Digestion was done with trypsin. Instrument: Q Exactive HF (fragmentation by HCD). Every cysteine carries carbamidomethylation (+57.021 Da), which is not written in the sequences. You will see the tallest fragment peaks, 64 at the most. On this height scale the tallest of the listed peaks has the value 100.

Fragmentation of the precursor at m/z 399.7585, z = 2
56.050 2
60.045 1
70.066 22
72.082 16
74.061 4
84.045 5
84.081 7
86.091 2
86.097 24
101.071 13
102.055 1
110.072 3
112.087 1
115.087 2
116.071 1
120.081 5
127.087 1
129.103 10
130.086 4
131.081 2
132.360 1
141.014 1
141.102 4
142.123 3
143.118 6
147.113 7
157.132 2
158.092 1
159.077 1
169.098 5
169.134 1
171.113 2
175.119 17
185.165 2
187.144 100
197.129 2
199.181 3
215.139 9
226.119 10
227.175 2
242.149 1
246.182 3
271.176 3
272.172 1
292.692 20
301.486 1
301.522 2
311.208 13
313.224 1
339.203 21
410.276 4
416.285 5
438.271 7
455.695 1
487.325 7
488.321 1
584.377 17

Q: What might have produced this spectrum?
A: TLPAGLVK (0.98)

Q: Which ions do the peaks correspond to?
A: imm(P) 70.07, imm(V) 72.08, a1 74.06, imm(K-17) 84.08, imm(L/I) 86.10, y1-18 129.10, y1-17 130.09, internal PA-28 141.10, internal GL-28 143.12, y1 147.11, internal PA 169.10, internal GL 171.11, a2 187.14, b2-18 197.13, b2 215.14, internal PAG 226.12, internal AGL 242.15, y2 246.18, y6^2 292.69, internal LPAG 339.20, y4 416.29, internal PAGLV 438.27, y5 487.33, y6 584.38

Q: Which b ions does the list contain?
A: b2.

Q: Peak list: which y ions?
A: y1, y2, y4, y5 and y6.

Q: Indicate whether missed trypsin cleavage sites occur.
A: It has none.

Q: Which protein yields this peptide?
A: Lysyl oxidase family protein (OGH68_17655, A0ABY6IB94), residues 106 to 113.